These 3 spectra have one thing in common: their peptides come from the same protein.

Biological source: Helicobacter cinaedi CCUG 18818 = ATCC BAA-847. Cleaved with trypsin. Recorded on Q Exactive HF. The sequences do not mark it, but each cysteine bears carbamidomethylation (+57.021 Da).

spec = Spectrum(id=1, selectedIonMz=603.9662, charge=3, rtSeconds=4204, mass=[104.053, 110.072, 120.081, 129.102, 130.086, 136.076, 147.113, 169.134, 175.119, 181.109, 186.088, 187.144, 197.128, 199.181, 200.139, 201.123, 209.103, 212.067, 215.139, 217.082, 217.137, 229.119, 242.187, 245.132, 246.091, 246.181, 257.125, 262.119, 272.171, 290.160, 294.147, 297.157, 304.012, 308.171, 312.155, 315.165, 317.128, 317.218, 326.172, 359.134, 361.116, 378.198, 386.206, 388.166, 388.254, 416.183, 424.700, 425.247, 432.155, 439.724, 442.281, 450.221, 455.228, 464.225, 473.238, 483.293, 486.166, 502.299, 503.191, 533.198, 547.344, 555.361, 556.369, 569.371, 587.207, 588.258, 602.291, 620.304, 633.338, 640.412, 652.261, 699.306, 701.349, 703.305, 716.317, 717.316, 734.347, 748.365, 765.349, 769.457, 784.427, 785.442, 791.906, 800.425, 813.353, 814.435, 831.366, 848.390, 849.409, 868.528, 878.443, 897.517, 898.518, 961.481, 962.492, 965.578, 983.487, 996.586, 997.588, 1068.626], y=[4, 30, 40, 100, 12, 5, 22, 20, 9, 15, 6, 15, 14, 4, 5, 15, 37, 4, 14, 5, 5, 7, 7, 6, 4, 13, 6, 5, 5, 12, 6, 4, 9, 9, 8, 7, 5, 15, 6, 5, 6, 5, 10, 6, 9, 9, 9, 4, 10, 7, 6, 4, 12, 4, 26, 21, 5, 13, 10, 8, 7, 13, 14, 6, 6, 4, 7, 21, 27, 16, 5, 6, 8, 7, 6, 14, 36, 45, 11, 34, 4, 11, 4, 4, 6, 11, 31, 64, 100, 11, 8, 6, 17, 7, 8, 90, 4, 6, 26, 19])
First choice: KGEASFNNLTDMNAAVK
Confidence: almost certain, 99%
Ion assignments:
147.113  y1
246.181  y2
317.218  y3
388.254  y4
502.299  y5
633.338  y6
748.365  y7
849.409  y8
962.492  y9
315.165  b3
386.206  b4
473.238  b5
620.304  b6
734.347  b7
848.390  b8
424.700  b8²⁺
961.481  b9
129.102  y1-H2O
130.086  y1-NH3
297.157  b3-H2O
455.228  b5-H2O
602.291  b6-H2O
717.316  b7-NH3
831.366  b8-NH3
416.183  b8-NH3²⁺
703.305  b13-NH3²⁺
257.125  NAA internal
317.128  MNA internal
361.116  DMN internal
388.166  MNAA internal
432.155  DMNA internal
104.053  immonium M
120.081  immonium F
Likely co-fragmented peptide: HAVINDLPLGR (2+, m/z 602.84): y1 175.119, b2 209.103, b3 308.171, y5 555.361, y7 784.427, y8 897.517, y9 996.586

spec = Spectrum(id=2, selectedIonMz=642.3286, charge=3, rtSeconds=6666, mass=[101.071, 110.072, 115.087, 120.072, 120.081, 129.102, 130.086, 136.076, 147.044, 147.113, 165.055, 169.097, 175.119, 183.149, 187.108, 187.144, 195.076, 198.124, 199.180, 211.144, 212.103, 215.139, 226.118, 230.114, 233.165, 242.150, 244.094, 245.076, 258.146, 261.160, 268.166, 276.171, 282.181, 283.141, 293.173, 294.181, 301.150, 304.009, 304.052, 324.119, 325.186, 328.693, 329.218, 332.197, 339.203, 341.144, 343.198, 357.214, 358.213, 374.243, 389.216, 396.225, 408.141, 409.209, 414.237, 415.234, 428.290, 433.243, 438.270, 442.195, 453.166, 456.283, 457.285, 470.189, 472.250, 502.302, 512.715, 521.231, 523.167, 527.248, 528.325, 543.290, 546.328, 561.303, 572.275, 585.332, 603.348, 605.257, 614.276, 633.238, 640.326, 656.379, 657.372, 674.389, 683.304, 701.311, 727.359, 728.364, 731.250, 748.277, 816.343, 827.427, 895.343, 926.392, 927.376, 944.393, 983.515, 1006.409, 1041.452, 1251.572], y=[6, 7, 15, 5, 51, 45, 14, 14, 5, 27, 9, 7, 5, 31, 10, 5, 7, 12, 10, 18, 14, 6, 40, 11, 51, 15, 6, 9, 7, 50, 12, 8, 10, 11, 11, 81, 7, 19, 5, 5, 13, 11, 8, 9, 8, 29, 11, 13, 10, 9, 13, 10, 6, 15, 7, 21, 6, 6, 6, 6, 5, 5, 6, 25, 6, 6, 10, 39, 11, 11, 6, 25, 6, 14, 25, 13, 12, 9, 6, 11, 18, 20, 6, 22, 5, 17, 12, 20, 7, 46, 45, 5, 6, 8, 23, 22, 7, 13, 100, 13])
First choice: IFIQTAPLPQDEYDFK
Confidence: almost certain, 99%
Ion assignments:
147.113  y1
294.181  y2
409.209  y3
572.275  y4
701.311  y5
816.343  y6
944.393  y7
1041.452  y8
521.231  y8²⁺
1251.572  y10
261.160  b2
374.243  b3
502.302  b4
603.348  b5
674.389  b6
129.102  y1-H2O
130.086  y1-NH3
276.171  y2-H2O
683.304  y5-H2O
926.392  y7-H2O
927.376  y7-NH3
512.715  y8-NH3²⁺
585.332  b5-H2O
656.379  b6-H2O
233.165  a2
169.097  AP internal
183.149  PL-CO internal
198.124  PQ-CO internal
211.144  PL internal
212.103  QT-H2O internal
226.118  PQ internal
230.114  QT internal
242.150  IQ internal
244.094  QD internal
245.076  DE internal
282.181  APL internal
283.141  QTA-H2O internal
301.150  QTA internal
325.186  IQT-H2O internal
339.203  LPQ internal
341.144  PQD internal
343.198  IQT internal
389.216  FIQ internal
408.141  DEY internal
414.237  IQTA internal
470.189  PQDE internal
523.167  DEYD internal
748.277  PQDEYD internal
101.071  immonium Q
120.081  immonium F
136.076  immonium Y

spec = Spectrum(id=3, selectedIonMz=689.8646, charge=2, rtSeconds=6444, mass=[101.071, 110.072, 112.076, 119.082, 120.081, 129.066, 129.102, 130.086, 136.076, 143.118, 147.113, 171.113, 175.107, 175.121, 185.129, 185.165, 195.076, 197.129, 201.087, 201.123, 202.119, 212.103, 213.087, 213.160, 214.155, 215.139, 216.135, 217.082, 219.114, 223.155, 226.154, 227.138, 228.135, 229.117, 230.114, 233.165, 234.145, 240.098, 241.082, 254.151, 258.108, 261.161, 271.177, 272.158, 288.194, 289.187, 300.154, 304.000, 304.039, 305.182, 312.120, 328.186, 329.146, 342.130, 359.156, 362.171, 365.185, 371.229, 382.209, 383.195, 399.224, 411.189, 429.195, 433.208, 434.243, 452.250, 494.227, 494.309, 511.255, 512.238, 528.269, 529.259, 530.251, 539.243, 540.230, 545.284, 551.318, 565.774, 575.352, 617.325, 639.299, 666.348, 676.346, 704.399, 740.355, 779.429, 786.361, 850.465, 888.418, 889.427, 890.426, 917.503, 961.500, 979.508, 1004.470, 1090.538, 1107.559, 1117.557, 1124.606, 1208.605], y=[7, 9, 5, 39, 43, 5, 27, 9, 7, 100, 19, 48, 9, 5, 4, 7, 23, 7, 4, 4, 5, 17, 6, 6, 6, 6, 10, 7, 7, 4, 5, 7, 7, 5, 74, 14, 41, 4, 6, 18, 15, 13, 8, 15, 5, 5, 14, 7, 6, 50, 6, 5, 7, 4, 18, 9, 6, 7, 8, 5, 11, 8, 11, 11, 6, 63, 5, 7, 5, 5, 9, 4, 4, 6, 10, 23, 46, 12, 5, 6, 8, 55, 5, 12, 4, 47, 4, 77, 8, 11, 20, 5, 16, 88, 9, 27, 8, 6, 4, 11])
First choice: GITQEALDVFASK
Confidence: almost certain, 99%
Ion assignments:
147.113  y1
234.145  y2
305.182  y3
452.250  y4
551.318  y5
666.348  y6
779.429  y7
850.465  y8
979.508  y9
1107.559  y10
1208.605  y11
171.113  b2
272.158  b3
529.259  b5
129.102  y1-H2O
130.086  y1-NH3
216.135  y2-H2O
434.243  y4-H2O
961.500  y9-H2O
1090.538  y10-NH3
545.284  y10-H2O²⁺
254.151  b3-H2O
382.209  b4-H2O
383.195  b4-NH3
511.255  b5-H2O
512.238  b5-NH3
143.118  a2
185.129  AL internal
197.129  IT-H2O internal
201.087  EA internal
201.123  LD-CO internal
202.119  TQ-CO internal
212.103  TQ-H2O internal
215.139  IT internal
219.114  FA internal
229.117  LD internal
230.114  TQ internal
240.098  QE-H2O internal
258.108  QE internal
300.154  ALD internal
328.186  LDV internal
329.146  QEA internal
359.156  TQE internal
362.171  DVF internal
399.224  ALDV internal
429.195  EALD internal
433.208  DVFA internal
101.071  immonium Q
120.081  immonium F

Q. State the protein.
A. Bifunctional purine biosynthesis protein PurH (purH, A0AAI8QHP0).

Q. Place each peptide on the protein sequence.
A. KGEASFNNLTDMNAAVK (235-251), GITQEALDVFASK (326-338), IFIQTAPLPQDEYDFK (343-358).

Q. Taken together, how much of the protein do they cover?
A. 46 of its 508 residues (9%).